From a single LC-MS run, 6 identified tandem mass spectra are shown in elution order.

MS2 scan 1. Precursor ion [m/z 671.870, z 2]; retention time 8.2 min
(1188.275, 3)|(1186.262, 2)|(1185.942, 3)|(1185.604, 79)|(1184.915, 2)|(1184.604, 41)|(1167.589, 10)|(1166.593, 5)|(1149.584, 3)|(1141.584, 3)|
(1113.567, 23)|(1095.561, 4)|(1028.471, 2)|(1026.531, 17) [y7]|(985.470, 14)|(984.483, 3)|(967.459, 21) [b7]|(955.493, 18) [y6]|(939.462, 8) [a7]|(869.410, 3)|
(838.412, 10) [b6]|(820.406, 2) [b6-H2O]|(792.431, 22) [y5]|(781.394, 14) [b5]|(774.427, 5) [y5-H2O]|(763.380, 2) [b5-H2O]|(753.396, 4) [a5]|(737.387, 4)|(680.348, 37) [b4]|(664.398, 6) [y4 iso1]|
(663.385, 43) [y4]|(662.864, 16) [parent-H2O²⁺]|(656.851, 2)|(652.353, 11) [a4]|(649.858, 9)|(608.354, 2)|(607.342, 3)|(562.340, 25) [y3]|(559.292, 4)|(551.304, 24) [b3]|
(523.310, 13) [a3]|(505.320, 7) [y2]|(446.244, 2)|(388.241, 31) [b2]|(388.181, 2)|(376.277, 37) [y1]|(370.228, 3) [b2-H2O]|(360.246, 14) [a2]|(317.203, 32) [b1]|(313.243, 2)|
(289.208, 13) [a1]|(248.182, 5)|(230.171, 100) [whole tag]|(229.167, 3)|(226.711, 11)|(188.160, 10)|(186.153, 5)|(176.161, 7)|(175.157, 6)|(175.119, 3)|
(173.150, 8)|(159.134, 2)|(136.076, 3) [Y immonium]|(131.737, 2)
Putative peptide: (tmt)-SAYETGEK(tmt) [99%]
Modified residues: a TMT 6/10/11-plex tag on the N-terminus and a TMT 6/10/11-plex tag on K8; Share of listed intensity explained: 65%; Cleavages seen: 7 of 7; Neutral mass: 1341.725 Da; Order taken from the database: none

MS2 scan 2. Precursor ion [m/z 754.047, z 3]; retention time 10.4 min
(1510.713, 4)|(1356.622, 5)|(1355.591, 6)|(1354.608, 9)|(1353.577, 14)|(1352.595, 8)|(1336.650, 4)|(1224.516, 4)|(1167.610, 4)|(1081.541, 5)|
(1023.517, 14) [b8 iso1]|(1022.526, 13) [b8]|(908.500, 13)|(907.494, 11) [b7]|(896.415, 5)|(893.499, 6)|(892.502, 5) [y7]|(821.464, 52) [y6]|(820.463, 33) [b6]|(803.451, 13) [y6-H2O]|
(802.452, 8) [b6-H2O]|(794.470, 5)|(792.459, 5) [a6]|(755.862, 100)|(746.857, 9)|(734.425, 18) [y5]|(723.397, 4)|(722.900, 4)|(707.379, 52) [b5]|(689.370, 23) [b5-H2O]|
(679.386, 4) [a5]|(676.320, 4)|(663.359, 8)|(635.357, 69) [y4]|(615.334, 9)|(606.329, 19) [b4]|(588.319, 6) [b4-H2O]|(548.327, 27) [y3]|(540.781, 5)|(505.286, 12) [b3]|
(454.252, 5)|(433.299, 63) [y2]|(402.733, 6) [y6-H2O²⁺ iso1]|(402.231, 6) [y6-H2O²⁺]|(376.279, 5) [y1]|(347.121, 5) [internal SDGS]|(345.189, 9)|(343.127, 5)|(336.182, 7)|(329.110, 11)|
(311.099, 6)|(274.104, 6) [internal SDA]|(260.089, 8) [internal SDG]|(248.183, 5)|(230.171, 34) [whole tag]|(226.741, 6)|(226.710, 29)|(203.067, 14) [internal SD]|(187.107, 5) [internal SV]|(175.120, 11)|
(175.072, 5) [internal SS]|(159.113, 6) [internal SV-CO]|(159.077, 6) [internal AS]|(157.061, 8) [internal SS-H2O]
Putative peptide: (tmt)-SSTTTISDGSSDASVSDGK(tmt) [90%]
Modified residues: a TMT 6/10/11-plex tag on the N-terminus and a TMT 6/10/11-plex tag on K19; Share of listed intensity explained: 63%; Cleavages seen: 13 of 18; Neutral mass: 2259.119 Da; Order taken from the database: S1-T3, G9-D12

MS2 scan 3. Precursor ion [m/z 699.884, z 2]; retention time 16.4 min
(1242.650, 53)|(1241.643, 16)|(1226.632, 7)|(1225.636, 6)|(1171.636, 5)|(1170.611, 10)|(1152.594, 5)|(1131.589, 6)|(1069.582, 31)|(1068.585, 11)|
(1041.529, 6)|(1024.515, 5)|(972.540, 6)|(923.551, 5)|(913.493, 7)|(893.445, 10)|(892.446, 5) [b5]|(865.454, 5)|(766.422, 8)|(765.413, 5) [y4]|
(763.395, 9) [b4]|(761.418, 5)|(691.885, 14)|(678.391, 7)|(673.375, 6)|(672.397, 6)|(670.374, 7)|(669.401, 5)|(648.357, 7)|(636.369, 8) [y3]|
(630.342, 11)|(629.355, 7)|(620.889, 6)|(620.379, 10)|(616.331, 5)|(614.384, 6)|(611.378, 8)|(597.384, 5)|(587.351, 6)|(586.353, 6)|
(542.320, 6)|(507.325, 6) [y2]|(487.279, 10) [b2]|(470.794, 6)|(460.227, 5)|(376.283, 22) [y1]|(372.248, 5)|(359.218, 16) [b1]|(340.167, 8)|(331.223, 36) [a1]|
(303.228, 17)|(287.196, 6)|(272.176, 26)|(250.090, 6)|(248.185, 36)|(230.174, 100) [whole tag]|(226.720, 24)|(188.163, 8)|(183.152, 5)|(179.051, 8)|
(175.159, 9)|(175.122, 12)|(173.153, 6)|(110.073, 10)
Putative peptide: (tmt)-EQFEEMK(tmt) [99%]
Modified residues: a TMT 6/10/11-plex tag on the N-terminus and a TMT 6/10/11-plex tag on K7; Share of listed intensity explained: 29%; Cleavages seen: 6 of 6; Neutral mass: 1397.753 Da; Order taken from the database: none

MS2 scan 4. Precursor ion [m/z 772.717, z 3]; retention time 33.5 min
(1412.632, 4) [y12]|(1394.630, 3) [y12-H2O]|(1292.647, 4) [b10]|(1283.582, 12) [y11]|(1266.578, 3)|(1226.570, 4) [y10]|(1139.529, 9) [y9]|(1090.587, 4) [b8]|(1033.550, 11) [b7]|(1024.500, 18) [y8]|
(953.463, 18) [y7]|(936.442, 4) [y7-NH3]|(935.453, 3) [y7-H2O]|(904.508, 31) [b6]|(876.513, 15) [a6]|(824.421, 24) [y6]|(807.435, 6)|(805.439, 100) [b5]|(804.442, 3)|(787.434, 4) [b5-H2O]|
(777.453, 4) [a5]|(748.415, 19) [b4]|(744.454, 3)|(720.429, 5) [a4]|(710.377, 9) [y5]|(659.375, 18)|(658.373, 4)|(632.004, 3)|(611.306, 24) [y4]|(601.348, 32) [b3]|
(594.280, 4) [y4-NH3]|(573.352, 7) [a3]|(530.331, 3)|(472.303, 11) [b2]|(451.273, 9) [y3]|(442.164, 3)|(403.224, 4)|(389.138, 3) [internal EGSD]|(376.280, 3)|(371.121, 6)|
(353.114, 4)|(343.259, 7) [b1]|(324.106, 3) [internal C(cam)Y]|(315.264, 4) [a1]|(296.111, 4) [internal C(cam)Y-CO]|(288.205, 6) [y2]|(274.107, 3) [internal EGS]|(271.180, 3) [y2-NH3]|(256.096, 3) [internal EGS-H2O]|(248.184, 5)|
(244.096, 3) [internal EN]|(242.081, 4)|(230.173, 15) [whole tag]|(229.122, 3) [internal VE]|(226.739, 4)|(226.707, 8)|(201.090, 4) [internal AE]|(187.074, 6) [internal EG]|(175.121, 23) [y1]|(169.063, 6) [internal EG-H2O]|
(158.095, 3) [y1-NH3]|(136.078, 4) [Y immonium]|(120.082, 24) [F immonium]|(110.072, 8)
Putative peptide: (tmt)-LEEFGVEGSDAENVC(cam)YLR [99%]
Modified residues: a TMT 6/10/11-plex tag on the N-terminus and carbamidomethylation on C15; Share of listed intensity explained: 85%; Cleavages seen: 17 of 17; Neutral mass: 2315.129 Da; Order taken from the database: none

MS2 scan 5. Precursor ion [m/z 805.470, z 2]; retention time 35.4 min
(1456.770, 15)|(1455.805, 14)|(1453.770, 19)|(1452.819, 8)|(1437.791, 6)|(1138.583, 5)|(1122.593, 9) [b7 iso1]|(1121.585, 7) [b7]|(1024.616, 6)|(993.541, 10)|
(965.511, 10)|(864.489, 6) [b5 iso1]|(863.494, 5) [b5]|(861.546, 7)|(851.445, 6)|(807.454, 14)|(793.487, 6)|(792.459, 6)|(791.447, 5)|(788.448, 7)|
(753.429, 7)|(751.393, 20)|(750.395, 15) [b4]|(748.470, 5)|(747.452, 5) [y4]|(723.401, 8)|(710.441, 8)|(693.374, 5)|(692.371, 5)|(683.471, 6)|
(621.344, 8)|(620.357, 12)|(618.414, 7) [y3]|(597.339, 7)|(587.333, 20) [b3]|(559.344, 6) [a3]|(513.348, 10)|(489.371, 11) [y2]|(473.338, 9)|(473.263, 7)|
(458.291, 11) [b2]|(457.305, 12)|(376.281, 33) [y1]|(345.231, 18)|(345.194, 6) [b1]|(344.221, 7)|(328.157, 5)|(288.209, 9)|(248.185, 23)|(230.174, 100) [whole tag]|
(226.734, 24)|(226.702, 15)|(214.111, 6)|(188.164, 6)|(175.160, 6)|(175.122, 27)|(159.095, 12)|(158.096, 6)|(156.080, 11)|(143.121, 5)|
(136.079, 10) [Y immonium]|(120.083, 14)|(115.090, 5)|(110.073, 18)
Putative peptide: (tmt)-DLEYIEELK(tmt) [99%]
Modified residues: a TMT 6/10/11-plex tag on the N-terminus and a TMT 6/10/11-plex tag on K9; Share of listed intensity explained: 34%; Cleavages seen: 8 of 8; Species: Arabidopsis thaliana; Neutral mass: 1608.925 Da; Order taken from the database: none

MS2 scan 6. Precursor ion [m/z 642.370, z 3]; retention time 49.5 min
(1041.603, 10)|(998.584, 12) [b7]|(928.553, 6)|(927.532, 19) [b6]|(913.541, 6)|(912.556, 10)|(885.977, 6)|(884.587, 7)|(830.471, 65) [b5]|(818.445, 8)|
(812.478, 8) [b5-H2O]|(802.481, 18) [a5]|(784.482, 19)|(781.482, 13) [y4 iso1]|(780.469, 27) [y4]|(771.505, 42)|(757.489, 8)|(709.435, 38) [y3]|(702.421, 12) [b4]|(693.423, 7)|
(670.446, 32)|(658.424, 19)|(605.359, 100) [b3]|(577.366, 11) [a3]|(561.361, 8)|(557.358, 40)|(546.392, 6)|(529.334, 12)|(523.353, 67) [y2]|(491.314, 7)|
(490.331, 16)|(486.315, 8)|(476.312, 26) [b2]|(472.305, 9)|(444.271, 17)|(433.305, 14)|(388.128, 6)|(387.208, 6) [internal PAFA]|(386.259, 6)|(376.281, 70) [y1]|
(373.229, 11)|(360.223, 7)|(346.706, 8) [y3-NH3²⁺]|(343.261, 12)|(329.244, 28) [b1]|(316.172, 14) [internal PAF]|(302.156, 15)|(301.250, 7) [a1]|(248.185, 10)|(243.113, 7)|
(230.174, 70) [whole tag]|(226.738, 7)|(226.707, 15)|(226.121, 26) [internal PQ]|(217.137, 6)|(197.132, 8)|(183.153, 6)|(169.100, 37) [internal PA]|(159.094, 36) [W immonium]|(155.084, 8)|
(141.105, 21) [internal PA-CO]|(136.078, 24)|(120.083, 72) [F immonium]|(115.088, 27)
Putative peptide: (tmt)-VFEPQPAFAWFK(tmt) [99%]
Modified residues: a TMT 6/10/11-plex tag on the N-terminus and a TMT 6/10/11-plex tag on K12; Share of listed intensity explained: 62%; Cleavages seen: 11 of 11; Neutral mass: 1924.088 Da; Order taken from the database: none

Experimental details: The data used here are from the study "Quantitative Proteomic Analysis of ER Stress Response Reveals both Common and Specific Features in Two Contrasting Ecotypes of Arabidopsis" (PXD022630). Derived from Arabidopsis thaliana. Cleaved with trypsin. Measured on Q Exactive (HCD).